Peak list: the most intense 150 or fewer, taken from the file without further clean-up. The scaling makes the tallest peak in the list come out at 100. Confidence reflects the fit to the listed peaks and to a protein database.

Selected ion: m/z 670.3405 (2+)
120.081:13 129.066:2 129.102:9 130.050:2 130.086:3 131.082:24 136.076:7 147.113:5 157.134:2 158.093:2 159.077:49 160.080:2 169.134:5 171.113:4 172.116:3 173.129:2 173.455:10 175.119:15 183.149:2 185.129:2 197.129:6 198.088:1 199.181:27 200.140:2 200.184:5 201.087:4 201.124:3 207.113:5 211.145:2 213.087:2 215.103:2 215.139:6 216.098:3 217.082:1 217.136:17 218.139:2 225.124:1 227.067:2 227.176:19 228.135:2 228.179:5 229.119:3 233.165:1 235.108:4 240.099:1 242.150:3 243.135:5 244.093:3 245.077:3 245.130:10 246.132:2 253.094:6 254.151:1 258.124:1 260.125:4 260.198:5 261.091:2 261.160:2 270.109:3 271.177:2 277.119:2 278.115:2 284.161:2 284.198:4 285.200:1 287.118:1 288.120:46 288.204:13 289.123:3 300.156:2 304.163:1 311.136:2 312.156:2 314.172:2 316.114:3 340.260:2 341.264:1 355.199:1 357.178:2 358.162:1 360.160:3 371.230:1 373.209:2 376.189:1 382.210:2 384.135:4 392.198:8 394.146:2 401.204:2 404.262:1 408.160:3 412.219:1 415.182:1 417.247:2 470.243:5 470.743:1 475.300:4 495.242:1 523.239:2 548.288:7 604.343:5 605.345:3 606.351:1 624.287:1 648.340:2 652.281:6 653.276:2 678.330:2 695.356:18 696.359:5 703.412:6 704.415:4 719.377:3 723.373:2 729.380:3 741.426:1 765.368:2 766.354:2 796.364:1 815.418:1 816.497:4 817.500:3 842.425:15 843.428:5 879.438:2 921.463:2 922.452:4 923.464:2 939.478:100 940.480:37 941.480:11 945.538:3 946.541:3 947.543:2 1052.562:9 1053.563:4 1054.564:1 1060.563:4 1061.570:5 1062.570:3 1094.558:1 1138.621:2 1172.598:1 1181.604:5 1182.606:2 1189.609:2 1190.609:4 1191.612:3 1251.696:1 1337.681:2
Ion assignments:
ion	m/z
y1	175.119
y2	288.204
y3	417.247
y4	548.288
y5	695.356
y6	842.425
y7	939.478
y7^2	470.243
y8	1052.562
y9	1181.604
b2	159.077
b3	288.120
b4	401.204
y1-NH3	158.093
y2-NH3	271.177
y5-NH3	678.330
y7-H2O	921.463
y7-NH3	922.452
b3-H2O	270.109
a2	131.082
a3	260.125
a4	373.209
internal LP-CO	183.149
internal AE	201.087
internal LP	211.145
internal EL-CO	215.139
internal PF-CO	217.136
internal EL-H2O	225.124
internal EL	243.135
internal PF	245.130
internal ME	261.091
internal AEL	314.172
internal PFF	392.198
internal FME	408.160
internal PFFM	523.239
internal PFFME	652.281
internal PFFMEI	765.368
immonium F	120.081
b2 iso1	160.080
internal PF-CO iso1	218.139
internal PF iso1	246.132
b3 iso1	289.123
y7^2 iso1	470.743
y5 iso1	696.359
y6 iso1	843.428
y7-NH3 iso1	923.464
y7 iso1	940.480
y7 iso2	941.480
y8 iso1	1053.563
y8 iso2	1054.564
y9 iso1	1182.606
Top candidate: SAELPFFMEIR
Chance of being right: 99%
Elemental formula: C62H94N14O17S | Bonds covered: 9 of 10 | From protein: Putative HPr kinase/phosphorylase (hprK, Q8R5N8) | Location: 520-530 | Protein's organism: Fusobacterium nucleatum | Precursor neutral mass: 1338.666 Da | Residues the ladder does not order: S1-A2

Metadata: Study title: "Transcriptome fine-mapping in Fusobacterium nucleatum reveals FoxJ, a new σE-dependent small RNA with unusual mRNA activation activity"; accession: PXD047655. The biological source of the sample is Fusobacterium nucleatum subsp. nucleatum ATCC 23726. Recorded for this sample: strain: ATCC 23726; material: cells; genome: NZ_CP028109.1. The proteins underwent trypsin digestion. The instrument in this experiment was Orbitrap Fusion; ions were fragmented by HCD.